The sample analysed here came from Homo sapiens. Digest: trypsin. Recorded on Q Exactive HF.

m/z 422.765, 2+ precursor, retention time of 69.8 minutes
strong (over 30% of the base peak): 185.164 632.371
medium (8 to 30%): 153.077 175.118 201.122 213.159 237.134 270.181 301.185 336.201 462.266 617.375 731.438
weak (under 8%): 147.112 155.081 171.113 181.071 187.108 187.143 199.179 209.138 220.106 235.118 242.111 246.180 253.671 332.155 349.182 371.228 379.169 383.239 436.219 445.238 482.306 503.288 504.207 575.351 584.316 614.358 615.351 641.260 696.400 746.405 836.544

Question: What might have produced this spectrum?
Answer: LVGIISSR
Reliability: highly likely

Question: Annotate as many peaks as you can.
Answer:
mz,ion
171.113,GI internal
175.118,y1
185.164,a2
201.122,IS internal
213.159,b2
270.181,b3
332.155,y3-NH3
349.182,y3
371.228,GIIS internal
445.238,y4-NH3
462.266,y4
575.351,y5
614.358,y6-H2O
615.351,y6-NH3
632.371,y6
731.438,y7

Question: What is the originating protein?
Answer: Inosine-5'-monophosphate dehydrogenase 2 (IMPDH2, P12268), residues 154 to 161.

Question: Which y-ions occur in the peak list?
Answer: y1, y3, y4, y5, y6 and y7.

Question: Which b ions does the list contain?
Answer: b2 and b3.